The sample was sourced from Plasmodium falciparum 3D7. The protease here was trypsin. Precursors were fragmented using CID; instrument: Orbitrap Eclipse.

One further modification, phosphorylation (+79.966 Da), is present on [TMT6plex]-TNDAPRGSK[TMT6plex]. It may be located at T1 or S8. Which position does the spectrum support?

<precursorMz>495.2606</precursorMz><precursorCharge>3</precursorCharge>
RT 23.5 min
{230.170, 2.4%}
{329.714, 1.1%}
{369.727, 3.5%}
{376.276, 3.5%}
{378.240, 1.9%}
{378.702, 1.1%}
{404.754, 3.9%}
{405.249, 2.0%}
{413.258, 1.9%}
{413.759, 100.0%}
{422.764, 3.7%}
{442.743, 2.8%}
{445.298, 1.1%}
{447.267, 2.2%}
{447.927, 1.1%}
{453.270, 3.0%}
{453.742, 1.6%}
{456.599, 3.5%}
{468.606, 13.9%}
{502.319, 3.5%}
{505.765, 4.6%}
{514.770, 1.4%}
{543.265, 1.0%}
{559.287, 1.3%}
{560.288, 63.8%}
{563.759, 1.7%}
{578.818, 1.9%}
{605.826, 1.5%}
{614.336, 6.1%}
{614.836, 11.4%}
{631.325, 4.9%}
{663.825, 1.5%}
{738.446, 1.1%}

The modification is on S8: [TMT6plex]-TNDAPRGS[Phospho]K[TMT6plex]. For b(6)++ at 442.743, b(3) at 560.288 and b(4) at 631.325, S8 gives a match and placement on T1 gives none.

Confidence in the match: confident, 99%
What each peak is:
230.170	cleaved tag
329.714	y(4)-H3PO4++
376.276	y(1)
378.240	y(5)-H3PO4++
378.702	y(4)++
413.759	y(6)-H3PO4++
442.743	b(6)++
445.298	y(2)-H3PO4
453.742	y(6)-H2O++
502.319	y(3)-H3PO4
505.765	b(8)-H3PO4++
560.288	b(3)
631.325	b(4)